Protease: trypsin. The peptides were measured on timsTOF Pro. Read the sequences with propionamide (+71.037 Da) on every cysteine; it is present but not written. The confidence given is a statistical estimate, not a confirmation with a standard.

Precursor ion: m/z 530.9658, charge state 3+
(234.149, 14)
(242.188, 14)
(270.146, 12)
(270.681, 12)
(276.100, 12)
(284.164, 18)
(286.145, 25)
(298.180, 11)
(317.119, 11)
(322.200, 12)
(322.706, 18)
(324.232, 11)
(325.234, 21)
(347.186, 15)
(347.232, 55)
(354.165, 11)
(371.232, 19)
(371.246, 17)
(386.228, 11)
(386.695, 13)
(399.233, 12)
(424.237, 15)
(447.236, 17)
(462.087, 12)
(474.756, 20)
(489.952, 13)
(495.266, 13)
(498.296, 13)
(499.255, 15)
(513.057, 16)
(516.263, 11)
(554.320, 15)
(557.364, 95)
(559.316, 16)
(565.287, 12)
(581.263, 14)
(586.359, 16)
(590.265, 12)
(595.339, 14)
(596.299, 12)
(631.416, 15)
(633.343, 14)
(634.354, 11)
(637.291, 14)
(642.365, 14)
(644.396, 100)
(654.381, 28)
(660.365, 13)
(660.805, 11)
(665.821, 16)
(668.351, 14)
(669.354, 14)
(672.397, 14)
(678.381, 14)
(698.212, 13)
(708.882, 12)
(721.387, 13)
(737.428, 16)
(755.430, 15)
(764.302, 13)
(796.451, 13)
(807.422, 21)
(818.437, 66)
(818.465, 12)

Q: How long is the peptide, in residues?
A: Length: 14 residues.

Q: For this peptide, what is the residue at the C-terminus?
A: The residue is lysine (K).

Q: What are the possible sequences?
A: IKELTSTCSPIISK (near certain)

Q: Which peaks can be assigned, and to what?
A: 234.149 (y2); 242.188 (b2); 298.180 (internal-SPI); 322.706 (y6^2); 324.232 (internal-PII); 347.232 (y3); 371.232 (b3); 557.364 (y5); 644.396 (y6); 654.381 (b6-H2O); 672.397 (b6); 755.430 (b7-H2O); 818.437 (y7)